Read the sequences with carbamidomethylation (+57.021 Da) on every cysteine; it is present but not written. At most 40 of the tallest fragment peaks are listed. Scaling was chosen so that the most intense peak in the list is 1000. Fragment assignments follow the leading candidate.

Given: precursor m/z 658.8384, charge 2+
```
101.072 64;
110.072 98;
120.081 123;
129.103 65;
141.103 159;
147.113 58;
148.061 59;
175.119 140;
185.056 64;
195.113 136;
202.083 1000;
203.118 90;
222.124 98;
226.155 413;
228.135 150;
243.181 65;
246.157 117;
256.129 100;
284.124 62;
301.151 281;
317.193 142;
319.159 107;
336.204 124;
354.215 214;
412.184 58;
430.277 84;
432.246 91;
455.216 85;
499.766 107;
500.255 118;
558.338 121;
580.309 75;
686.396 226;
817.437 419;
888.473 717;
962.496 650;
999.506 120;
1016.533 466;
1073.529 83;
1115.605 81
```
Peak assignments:
- y1 +R, 175.119
- y2 +A, 246.157
- y3 +A, 317.193
- y4 +L, 430.277
- y5 +Q, 558.338
- y6 +Q, 686.396
- y7 +M, 817.437
- y8 +A, 888.473
- y9 +Q, 1016.533
- y10 +V, 1115.605
- b2 +SN, 202.083
- b3 +V, 301.151
- y9-NH3, 999.506
- b2-NH3, 185.056
- b3-NH3, 284.124
- b4-NH3, 412.184
- internal-VQ, 228.135
- imm(Q), 101.072
Possible sequences:
- SNVQAMQQLAAR (confidence 99%)
Modifications: none | Bond coverage: 10 of 11 | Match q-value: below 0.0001 | Protein: SIS domain-containing protein (GPY51_00100, A0A6L9JLR2) | Observed mass: 1315.662 Da | Residues the ladder does not order: S1-N2

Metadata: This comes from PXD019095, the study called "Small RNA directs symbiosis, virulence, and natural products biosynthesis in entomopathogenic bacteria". Taxonomy: Photorhabdus laumondii. The digest was prepared with trypsin. The instrument used was Q Exactive.